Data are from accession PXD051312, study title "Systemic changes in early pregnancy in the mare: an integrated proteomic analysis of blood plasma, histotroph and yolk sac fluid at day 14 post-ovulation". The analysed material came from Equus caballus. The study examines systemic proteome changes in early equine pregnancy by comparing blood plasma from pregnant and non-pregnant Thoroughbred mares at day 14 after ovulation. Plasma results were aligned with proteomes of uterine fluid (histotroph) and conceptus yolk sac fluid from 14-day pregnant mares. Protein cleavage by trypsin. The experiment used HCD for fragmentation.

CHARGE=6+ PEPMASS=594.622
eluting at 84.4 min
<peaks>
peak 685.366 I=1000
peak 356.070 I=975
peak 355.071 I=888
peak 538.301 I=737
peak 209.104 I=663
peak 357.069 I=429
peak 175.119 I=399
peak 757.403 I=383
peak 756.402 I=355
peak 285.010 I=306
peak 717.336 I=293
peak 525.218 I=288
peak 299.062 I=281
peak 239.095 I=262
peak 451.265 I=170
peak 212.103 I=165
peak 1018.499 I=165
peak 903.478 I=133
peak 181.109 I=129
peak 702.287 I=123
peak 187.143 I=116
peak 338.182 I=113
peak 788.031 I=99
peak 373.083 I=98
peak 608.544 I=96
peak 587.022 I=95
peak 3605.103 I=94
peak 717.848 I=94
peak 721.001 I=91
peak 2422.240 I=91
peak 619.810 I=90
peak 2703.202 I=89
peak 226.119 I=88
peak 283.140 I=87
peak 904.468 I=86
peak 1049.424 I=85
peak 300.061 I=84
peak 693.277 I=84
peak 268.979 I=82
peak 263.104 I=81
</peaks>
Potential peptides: {"HATKDDN[Deamidated]EHPQEPAEHKIAPNLADFAFSLYR": "80%"}
Measured neutral mass: 3561.688 Da
Fragment annotation:
y_1: 175.119
a_2: 181.109
b_2: 209.104
int. PN: 212.103
int. PQ: 226.119
int. DF: 263.104
int. APN: 283.140
y_2: 338.182
y_3: 451.265
b_9^2: 525.218
y_4: 538.301
y_5: 685.366
b_12^2: 702.287
b_19^3: 717.336
y_6: 756.402
y_7: 903.478
y_8: 1018.499
b_9: 1049.424